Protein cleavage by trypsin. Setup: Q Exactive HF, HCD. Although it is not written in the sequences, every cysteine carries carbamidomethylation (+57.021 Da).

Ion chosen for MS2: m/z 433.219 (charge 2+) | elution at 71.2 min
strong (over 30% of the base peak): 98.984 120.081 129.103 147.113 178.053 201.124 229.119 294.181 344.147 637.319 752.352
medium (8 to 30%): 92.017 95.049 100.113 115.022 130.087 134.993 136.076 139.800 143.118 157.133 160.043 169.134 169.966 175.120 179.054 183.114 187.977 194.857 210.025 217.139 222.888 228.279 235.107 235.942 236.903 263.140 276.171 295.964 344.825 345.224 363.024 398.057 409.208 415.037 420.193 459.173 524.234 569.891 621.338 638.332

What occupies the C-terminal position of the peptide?
K, lysine.

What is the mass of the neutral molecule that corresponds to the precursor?
(m/z − 1.00728) × 2 = 864.423 Da.

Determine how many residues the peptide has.
The peptide has 7 residues.

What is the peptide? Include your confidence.
IDLDDFK [0.98]

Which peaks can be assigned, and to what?
120.08 imm. F
129.10 y1-H2O
130.09 y1-NH3
147.11 y1
201.12 a2
229.12 b2
276.17 y2-H2O
294.18 y2
344.15 internal-DLD
409.21 y3
459.17 internal-DLDD
524.23 y4
637.32 y5
752.35 y6

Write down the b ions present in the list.
b2.

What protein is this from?
Platelet glycoprotein V (LOC112467774, A0A6J1RDK8, Temnothorax curvispinosus), residues 189 to 195 (shared; other genes: 4).

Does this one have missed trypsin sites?
None were missed.

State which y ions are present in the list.
y1, y2, y3, y4, y5 and y6.